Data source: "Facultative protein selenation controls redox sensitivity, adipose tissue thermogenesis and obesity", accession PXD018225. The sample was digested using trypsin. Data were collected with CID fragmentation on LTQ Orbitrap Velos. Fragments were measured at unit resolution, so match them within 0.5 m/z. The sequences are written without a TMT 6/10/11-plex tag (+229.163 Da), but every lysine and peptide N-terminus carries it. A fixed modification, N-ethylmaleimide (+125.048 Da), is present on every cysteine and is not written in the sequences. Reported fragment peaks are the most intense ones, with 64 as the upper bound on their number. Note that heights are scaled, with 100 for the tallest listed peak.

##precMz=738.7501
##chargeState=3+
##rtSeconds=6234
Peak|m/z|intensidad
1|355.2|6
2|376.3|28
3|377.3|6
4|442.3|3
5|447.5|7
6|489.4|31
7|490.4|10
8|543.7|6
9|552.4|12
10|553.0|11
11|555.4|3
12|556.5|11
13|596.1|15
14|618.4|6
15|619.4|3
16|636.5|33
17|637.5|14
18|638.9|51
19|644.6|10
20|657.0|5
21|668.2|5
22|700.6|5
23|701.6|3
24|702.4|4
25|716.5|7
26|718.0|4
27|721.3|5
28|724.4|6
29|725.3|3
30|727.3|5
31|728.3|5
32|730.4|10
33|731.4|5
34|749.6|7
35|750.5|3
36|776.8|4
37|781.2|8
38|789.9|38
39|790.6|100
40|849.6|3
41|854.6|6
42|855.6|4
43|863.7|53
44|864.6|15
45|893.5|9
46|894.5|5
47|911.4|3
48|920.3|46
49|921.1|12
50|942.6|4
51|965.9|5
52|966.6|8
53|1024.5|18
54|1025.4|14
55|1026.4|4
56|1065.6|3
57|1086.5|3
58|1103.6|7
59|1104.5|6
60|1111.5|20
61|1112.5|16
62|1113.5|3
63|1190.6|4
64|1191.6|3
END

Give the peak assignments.
376.3 y1; 377.3 y1 isotope; 489.4 y2; 490.4 y2 isotope; 552.4 y7^2; 556.5 b8^2; 596.1 y8^2 or b9-H2O^2; 618.4 y3-H2O; 636.5 y3; 637.5 y3 isotope; 730.4 b5; 731.4 b5 isotope; 749.6 y4; 750.5 y4 isotope; 789.9 b12^2; 863.7 y12^2 or b13^2; 893.5 b6; 894.5 b6 isotope; 920.3 b14^2; 942.6 y14^2; 1024.5 b7; 1025.4 b7 isotope; 1103.6 y7; 1104.5 y7 isotope; 1111.5 b8; 1112.5 b8 isotope

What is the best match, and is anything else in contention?
TGTLQYMSPEQLFLK
Confidence in the match: near certain